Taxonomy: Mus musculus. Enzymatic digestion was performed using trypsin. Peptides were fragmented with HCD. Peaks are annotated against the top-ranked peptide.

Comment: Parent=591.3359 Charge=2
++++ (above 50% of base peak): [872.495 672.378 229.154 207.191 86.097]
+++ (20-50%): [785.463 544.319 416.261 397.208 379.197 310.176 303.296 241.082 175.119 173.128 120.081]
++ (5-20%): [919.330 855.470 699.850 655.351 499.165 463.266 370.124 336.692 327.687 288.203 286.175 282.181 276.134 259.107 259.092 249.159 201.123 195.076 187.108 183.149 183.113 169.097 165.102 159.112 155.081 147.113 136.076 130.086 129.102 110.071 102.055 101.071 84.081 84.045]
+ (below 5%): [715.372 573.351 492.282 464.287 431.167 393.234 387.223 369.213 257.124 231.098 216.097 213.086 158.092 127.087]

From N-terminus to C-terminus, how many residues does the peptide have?
10 residues long.

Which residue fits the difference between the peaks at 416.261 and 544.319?
Spacing 128.058 -> glutamine (Q), residue mass 128.059.

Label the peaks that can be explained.
y1 at 175.119; y2 at 288.203; y3 at 416.261; y4 at 544.319; y5 at 672.378; y5²⁺ at 336.692; y6 at 785.463; y6²⁺ at 393.234; y7 at 872.495; b3 at 310.176; b4 at 397.208; y1-NH3 at 158.092; y5-NH3 at 655.351; y7-NH3 at 855.470; b4-H2O at 379.197; b5-H2O at 492.282; a1 at 84.045; a2 at 183.113; a3 at 282.181; a4 at 369.213; VS-CO internal at 159.112; VS-H2O internal at 169.097; SL-CO internal at 173.128; VS internal at 187.108; SL internal at 201.123; QQ internal at 257.124; VVS internal at 286.175; immonium L/I at 86.097; immonium Q at 101.071

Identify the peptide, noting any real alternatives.
1) [-17.0265]-QVVSLQQQLR (prob. 0.99)